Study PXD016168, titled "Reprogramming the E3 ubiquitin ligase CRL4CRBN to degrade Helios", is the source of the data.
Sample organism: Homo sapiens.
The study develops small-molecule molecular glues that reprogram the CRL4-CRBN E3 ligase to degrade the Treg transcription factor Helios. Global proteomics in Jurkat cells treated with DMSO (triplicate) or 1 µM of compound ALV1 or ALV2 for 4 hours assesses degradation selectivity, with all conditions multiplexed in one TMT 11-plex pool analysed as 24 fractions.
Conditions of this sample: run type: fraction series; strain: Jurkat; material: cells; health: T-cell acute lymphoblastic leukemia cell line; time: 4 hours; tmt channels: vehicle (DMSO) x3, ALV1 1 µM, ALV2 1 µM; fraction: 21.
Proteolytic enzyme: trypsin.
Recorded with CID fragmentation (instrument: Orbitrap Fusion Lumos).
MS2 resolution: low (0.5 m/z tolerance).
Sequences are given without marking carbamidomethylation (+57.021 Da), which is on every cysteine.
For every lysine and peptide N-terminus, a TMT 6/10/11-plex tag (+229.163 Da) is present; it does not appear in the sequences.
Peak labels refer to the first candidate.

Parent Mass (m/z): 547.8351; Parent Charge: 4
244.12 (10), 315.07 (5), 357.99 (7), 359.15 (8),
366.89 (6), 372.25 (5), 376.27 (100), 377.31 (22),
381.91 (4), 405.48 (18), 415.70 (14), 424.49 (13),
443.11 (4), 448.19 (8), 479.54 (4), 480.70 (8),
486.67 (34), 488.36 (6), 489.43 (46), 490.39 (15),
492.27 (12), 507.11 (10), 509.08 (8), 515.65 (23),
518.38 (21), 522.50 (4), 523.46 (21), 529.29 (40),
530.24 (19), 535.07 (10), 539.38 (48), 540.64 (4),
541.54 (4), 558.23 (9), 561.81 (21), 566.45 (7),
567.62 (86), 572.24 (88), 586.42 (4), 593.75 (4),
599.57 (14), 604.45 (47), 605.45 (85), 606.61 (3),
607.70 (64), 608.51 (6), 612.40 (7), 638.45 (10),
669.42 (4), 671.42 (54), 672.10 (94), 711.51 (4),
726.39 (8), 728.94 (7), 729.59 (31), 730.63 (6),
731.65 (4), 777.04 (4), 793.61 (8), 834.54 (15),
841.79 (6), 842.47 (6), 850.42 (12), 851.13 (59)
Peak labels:
* 376.27 = y1
* 489.43 = y2
* 604.45 = y3
* 366.89 = y4++
* 424.49 = y5++
* 488.36 = y6++
* 572.24 = b6++
* 607.70 = b7++
* 671.42 = b8++
* 728.94 = b9++
* 850.42 = b11++
* 586.42 = y3-H2O
* 377.31 = y1 M+1
* 490.39 = y2 M+1
ID: KLESILAQDQDLK - near certain, 99%
Calculated monoisotopic mass: 2187.3083 Da; Share of listed intensity explained: 36%; Cleavages seen: 7 of 12; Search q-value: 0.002; Protein match: Probable ATP-dependent RNA helicase DDX10 (DDX10, Q13206); Location: 453-465; Taxon: Homo sapiens; Order taken from the database: K1-L6